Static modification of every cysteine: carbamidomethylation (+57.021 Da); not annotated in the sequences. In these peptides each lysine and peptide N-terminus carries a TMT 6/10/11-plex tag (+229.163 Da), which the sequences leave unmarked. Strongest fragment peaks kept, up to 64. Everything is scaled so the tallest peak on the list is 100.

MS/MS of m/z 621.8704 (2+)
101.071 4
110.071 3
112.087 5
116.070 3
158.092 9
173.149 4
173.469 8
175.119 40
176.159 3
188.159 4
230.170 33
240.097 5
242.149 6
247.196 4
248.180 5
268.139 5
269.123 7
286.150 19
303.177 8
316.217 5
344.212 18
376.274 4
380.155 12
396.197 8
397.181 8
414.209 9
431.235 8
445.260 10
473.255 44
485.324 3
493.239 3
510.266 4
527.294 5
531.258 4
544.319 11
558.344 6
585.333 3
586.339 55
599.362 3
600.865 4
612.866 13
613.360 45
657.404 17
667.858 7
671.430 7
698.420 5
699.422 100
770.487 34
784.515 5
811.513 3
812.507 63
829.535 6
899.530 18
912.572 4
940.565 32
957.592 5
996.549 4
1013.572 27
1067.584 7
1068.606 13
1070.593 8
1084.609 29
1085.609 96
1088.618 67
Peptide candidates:
1. NELLLQQR, 99%
PTMs: only the fixed ones
Elemental formula: C51[13C]4H96N15[15N]O16
Calculated mass: 1241.7295 Da
Precursor error: -2.6 ppm
Bonds covered: 7 of 7
Organism: Chaetomium thermophilum
Measured neutral mass: 1241.726 Da
Order not fixed by the main ion series: none
Fragment annotation: 101.071 is Imm-Q, 112.087 is Imm-R-NH3, 158.092 is y1-NH3, 175.119 is y1, 230.170 is tag ion, 242.149 is LQ internal, 286.150 is y2-NH3, 303.177 is y2, 316.217 is a1, 344.212 is b1, 414.209 is y3-NH3, 431.235 is y3, 445.260 is a2, 473.255 is b2, 527.294 is y4-NH3, 544.319 is y4, 558.344 is a3, 586.339 is b3, 612.866 is prec-H2O++, 613.360 is prec-NH3++, 657.404 is y5, 671.430 is a4, 699.422 is b4, 770.487 is y6, 784.515 is a5, 812.507 is b5, 899.530 is y7, 912.572 is a6, 940.565 is b6

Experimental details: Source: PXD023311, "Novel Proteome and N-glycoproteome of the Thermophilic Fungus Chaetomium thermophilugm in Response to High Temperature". Derived from Thermochaetoides thermophila. Experimental condition: strain: CGMCC 3.17990; material: mycelium; medium: CCM medium; time: 3 days growth; temperature: 30, 50 and 55 °C mixed in one TMT set; fraction: 7. Digestion of the proteins employed trypsin. Instrument = Q Exactive Plus; fragmentation = HCD.